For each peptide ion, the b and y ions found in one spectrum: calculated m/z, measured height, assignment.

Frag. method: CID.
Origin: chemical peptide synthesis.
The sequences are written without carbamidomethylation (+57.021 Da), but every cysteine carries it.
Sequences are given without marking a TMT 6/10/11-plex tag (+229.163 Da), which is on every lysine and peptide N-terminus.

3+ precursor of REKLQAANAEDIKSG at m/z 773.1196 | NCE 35
pk 386.2713 3 b1
pk 436.7896 2 b3++
pk 439.2451 2 y6++
pk 493.3316 2 b4++
pk 515.3139 4 b2
pk 520.3292 12 y3
pk 557.3608 17 b5++
pk 592.8794 13 b6++
pk 628.3979 13 b7++
pk 633.4133 47 y4
pk 666.8515 2 y11++
pk 685.4194 24 b8++
pk 720.9380 28 b9++
pk 723.3935 5 y12++
pk 748.4402 36 y5
pk 785.4593 19 b10++
pk 842.9728 100 b11++
pk 872.5718 2 b3
pk 877.4828 9 y6
pk 899.5148 8 b12++
pk 902.0225 9 y13++
pk 948.5200 9 y7
pk 966.5438 7 y14++
pk 985.6559 4 b4
pk 1062.5629 10 y8
pk 1113.7145 3 b5
pk 1133.6000 5 y9
pk 1184.7516 1 b6
pk 1204.6371 3 y10
pk 1255.7887 1 b7
pk 1332.6957 1 y11
pk 1369.8317 2 b8
pk 1684.9382 2 b11

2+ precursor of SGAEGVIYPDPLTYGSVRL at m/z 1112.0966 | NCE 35
pk 374.2237 1 b2
pk 445.2608 3 b3
pk 574.3034 7 b4
pk 631.3249 9 b5
pk 694.3882 1 y6
pk 730.3933 18 b6
pk 795.4359 1 y7
pk 843.4774 22 b7
pk 1005.5728 100 y9
pk 1006.5406 58 b8
pk 1046.5493 2 b18++
pk 1217.6525 13 y11
pk 1218.6204 58 b10
pk 1380.7158 10 y12
pk 1493.7998 6 y13
pk 1649.8898 3 y15

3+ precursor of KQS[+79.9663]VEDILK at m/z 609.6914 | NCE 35
pk 188.6415 4 y1++
pk 245.1835 2 y2++
pk 294.2177 11 b1++
pk 301.7256 17 y3++
pk 358.2470 33 b2++
pk 359.2390 14 y4++
pk 376.2757 100 y1
pk 423.7603 3 y5++
pk 441.7462 8 b3++
pk 473.2946 58 y6++
pk 489.3598 83 y2
pk 491.2804 16 b4++
pk 555.8016 74 b5++
pk 556.7937 46 y7++
pk 587.4281 94 b1
pk 602.4438 86 y3
pk 613.3151 14 b6++
pk 620.8230 30 y8++
pk 669.8572 49 b7++
pk 715.4867 9 b2
pk 717.4708 56 y4
pk 726.3992 42 b8++
pk 846.5134 39 y5
pk 882.4850 2 b3
pk 945.5818 48 y6
pk 1112.5802 2 y7
pk 1225.6230 1 b6
pk 1338.7070 1 b7

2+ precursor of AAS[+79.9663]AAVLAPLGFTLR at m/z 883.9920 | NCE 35
pk 288.2030 3 y2
pk 301.2073 10 b1
pk 372.2444 23 b2
pk 389.2507 2 y3
pk 402.2423 3 y7++
pk 539.2428 6 b3
pk 593.3406 6 y5
pk 614.8743 1 y12++
pk 681.3170 38 b5
pk 706.4246 3 y6
pk 780.3854 66 b6
pk 803.4774 100 y7
pk 874.5145 81 y8
pk 893.4695 22 b7
pk 964.5066 45 b8
pk 987.5986 92 y9
pk 1086.6670 59 y10
pk 1157.7041 24 y11
pk 1174.6434 6 b10
pk 1228.7412 84 y12
pk 1378.7333 7 b12
pk 1395.7396 7 y13
pk 1466.7767 3 y14
pk 1479.7810 1 b13
pk 1592.8651 2 b14